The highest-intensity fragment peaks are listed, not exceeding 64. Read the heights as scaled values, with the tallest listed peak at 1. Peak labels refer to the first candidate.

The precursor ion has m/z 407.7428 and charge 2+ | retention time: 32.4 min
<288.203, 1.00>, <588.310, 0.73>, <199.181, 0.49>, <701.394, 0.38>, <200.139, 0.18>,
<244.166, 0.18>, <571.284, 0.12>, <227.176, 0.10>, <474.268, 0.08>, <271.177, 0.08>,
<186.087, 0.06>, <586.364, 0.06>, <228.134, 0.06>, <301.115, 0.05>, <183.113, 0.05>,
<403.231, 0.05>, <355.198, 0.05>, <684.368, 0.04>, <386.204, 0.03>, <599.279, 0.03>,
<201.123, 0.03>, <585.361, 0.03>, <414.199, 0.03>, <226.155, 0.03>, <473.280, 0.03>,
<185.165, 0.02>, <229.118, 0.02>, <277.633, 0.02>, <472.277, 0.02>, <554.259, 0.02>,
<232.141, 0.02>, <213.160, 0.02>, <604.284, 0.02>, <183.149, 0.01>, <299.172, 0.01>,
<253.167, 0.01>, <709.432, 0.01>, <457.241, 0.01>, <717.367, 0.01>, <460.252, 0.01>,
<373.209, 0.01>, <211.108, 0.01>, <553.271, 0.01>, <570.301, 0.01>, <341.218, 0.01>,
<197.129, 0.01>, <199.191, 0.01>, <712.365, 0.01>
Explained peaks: 288.203 y2 +LR, 403.231 y3 +D, 474.268 y4 +A, 588.310 y5 +N, 701.394 y6 +L, 227.176 b2 +IL, 341.218 b3 +N, 271.177 y2-NH3, 386.204 y3-NH3, 457.241 y4-NH3, 570.301 y5-H2O, 571.284 y5-NH3, 684.368 y6-NH3, 199.181 a2, 186.087 NA internal, 200.139 LN-CO internal, 201.123 DL-CO internal, 228.134 LN internal, 229.118 DL internal, 299.172 LNA internal, 301.115 NAD internal, 414.199 LNAD internal
Best hit: ILNADLR
Probability correct: 0.99
Formula: C35H63N11O11; Precursor mass error: +0.2 ppm; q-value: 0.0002; Taxon: Chlorobaculum tepidum; Stretches of unproven order: L6-R7

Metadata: The sample derives from Chlorobaculum tepidum TLS. Sample conditions: material: extracellular sulfur globules; time: 20 hours post incubation. Enzyme: trypsin. Fragmentation by HCD.